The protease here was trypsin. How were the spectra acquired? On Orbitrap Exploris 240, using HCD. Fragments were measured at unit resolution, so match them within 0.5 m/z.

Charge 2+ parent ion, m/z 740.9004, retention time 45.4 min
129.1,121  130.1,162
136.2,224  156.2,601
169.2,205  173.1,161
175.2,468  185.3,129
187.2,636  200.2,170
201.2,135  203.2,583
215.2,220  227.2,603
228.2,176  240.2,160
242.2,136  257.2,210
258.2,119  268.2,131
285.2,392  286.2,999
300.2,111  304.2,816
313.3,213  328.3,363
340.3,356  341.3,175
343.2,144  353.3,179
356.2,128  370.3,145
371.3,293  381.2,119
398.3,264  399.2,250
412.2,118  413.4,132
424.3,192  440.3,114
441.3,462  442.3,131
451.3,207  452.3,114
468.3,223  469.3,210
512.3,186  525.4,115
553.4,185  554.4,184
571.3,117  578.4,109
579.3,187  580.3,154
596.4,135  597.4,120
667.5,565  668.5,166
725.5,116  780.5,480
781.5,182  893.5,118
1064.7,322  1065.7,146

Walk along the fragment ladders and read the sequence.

For precursor m/z 740.9004 and charge 2+: neutral mass 1479.786 Da.

y series, read from the C-terminus, starting from water plus a proton (19.018):
y1 156.2: +137.2 = H
y2 227.2: +71.0 = A
y3 340.3: +113.1 = L/I
y4 468.3: +128.0 = K/Q
y5 596.4: +128.1 = K/Q
y6 667.5: +71.1 = A
y7 780.5: +113.0 = L/I
y8 893.5: +113.0 = L/I
y10 1064.7: +171.2 = a mass that would fit G + N
Whole peptide (MH+) minus the last y ion: 416.1 = an unresolved gap

For the b series, read from the N-terminus and start from a proton (1.007):
b2 203.2: +202.2 = a mass that would fit A + M, or C + V, or D + S, or T + T
b3 304.2: +101.0 = T

Given the precursor mass, the b ion at 304.2 and the y ion at 1064.7 break bonds that are 112.9 apart: L/I

Putting the steps together: [202.2]TL[171.2]LLA(K/Q)(K/Q)LAH. This is not a full sequence. Read L as L or I.

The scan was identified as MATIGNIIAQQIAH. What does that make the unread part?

202.2 Da is MA, whose residues add up to 202.078.
171.2 Da is GN, whose residues add up to 171.064.
Peptide mass: 1479.787 Da (calculated).

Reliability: confident, 99%
Fragment annotation:
y1 +H	156.2
y2 +A	227.2
y3 +I	340.3
y4 +Q	468.3
y5 +Q	596.4
y6 +A	667.5
y7 +I	780.5
y8 +I	893.5
y10 +GN	1064.7
b2 +MA	203.2
b3 +T	304.2
y4-NH3	451.3
y5-H2O	578.4
y5-NH3	579.3
b3-H2O	286.2
b6-NH3	571.3
a2	175.2
y6 iso1	668.5
y7 iso1	781.5
y10 iso1	1065.7